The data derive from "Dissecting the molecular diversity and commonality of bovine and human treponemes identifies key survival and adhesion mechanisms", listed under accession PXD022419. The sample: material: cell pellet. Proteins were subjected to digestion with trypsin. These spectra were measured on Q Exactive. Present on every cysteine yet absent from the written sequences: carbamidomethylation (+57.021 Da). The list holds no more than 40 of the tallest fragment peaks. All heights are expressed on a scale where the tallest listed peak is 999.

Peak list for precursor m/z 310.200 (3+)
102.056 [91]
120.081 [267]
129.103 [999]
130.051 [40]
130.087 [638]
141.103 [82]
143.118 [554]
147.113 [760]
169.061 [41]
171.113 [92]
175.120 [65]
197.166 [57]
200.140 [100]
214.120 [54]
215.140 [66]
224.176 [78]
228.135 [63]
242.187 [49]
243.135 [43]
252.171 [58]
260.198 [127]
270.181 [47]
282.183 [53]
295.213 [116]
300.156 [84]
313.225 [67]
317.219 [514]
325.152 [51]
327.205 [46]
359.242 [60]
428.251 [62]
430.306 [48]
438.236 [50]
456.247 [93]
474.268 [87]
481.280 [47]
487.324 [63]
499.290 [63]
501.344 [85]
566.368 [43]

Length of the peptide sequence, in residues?
9 residues long.

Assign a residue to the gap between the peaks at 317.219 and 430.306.
The residue matching the gap of 113.087 is leucine or isoleucine (L/I), residue mass 113.084.

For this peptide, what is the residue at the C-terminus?
The residue is lysine (K).

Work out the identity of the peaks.
y1 +K = 147.11; y2 +L = 260.20; y3 +G = 317.22; y4 +L = 430.31; y5 +G = 487.32; b2 +AK = 200.14; b3 +L = 313.23; b5 +EG = 499.29; y1-H2O = 129.10; y1-NH3 = 130.09; y2-H2O = 242.19; b3-H2O = 295.21; b5-H2O = 481.28; internal GL-CO = 143.12; internal GL = 171.11; internal LE-CO = 215.14; internal GLG = 228.14; internal LE = 243.14; internal LEG = 300.16; internal KLEG = 428.25; immonium E = 102.06

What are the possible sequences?
AKLEGLGLK
Estimated confidence: 99%